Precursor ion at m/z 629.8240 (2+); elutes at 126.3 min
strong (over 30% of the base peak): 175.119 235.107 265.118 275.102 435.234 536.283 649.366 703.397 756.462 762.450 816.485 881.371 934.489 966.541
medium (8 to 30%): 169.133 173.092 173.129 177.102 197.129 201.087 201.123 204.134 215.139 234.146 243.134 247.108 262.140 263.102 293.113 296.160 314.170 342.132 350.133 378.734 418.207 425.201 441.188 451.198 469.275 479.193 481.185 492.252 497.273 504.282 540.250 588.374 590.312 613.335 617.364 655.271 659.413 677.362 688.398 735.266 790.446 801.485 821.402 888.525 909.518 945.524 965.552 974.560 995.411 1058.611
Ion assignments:
ion	m/z
y1+	175.119
a2+	265.118
b2-H2O+	275.102
b2+	293.113
b3+	350.133
y3-NH3+	418.207
y3+	435.234
b4-H2O+	479.193
y4+	536.283
y5+	649.366
y6+	762.450
y7+	909.518
y8+	966.541
Suggested sequence: EYGFLITPYR (0.99)
Modifications: none; Monoisotopic mass: 1257.6394 Da; Mass error: -4.7 ppm; Explained intensity: 37%; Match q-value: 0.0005; Organism: Aquifex aeolicus; Peptide ends: one end was not made by the enzyme

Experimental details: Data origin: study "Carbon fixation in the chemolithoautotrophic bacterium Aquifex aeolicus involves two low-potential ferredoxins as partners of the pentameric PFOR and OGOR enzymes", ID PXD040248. The biological material was derived from Aquifex aeolicus. Conditions of this sample: strain: VF5; material: cells; medium: SME mineral medium with thiosulfate under H2/CO2; time: late exponential phase; extract: total protein extract (5% SDS), S-Trap digestion. The proteins were cleaved with trypsin. Run on Q Exactive, fragmented with HCD.